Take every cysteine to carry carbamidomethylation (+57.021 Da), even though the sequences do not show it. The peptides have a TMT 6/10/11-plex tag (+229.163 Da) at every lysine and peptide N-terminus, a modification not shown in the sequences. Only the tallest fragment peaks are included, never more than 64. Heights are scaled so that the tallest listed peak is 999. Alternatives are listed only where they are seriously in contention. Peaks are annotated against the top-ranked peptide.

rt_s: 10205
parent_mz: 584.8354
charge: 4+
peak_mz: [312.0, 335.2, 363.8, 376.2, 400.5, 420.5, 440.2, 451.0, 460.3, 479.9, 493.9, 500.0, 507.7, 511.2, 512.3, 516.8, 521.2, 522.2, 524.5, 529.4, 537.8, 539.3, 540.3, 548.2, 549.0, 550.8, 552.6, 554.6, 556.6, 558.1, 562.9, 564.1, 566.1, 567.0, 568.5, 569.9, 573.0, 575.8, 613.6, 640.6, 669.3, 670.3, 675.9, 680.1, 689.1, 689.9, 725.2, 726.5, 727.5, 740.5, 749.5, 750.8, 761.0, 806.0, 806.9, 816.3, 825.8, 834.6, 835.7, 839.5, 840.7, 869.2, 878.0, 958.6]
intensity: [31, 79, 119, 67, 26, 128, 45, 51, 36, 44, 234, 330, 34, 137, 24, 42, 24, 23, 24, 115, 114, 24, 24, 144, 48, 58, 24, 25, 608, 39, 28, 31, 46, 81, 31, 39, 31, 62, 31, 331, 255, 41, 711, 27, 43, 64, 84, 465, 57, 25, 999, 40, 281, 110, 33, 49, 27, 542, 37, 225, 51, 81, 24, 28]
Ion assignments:
y_2 +HR	312.0
y_3 +Q	440.2
y_4 +A	511.2
y_7 +FSA	816.3
y_10²⁺ +HAA	548.2
y_12²⁺ +LA	640.6
y_13²⁺ +A	675.9
y_14²⁺ +F	749.5
y_14³⁺	500.0
y_15²⁺ +L	806.0
y_15³⁺	537.8
b_6	726.5
b_6²⁺	363.8
b_7 +L	839.5
b_7²⁺	420.5
b_9²⁺ +FA	529.4
b_12²⁺ +LAH	689.9
b_13²⁺ +A	725.2
b_14²⁺ +A	761.0
b_16²⁺ +FS	878.0
b_8²⁺ or y_14-H2O³⁺	493.9
y_6 or b_5	669.3
y_16²⁺ or b_15²⁺	834.6
b_16-H2O²⁺ or y_8-H2O	869.2
y_4 M+1	512.3
b_6 M+1	727.5
Likeliest peptide: GLVGIGLFALAHAAFSAAQHR, firm
Elemental formula: C105[13C]4H171N30[15N]O26; Theoretical neutral mass: 2335.3116 Da; Bonds covered: 12 of 20; Protein: ER membrane protein complex subunit 5 (MMGT1, Q8N4V1); Residues: 8-28; Order taken from the database: G1-G6, L10-A11, F15-S16, H20-R21

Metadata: This sample is of Homo sapiens origin. Sample details: material: cells; health: high grade serous ovarian cancer; extract: acetyl-lysine peptide enrichment (acetylome); multiplexed conditions: cell line pairs (platinum-sensitive and resistant), carboplatin 8 h, 24 h or vehicle, plus bridge channel. The proteins were cleaved with trypsin. Mass spectrometer: Orbitrap Fusion. Fragmentation method: CID. Fragment masses are of low resolution, good to about 0.5 m/z.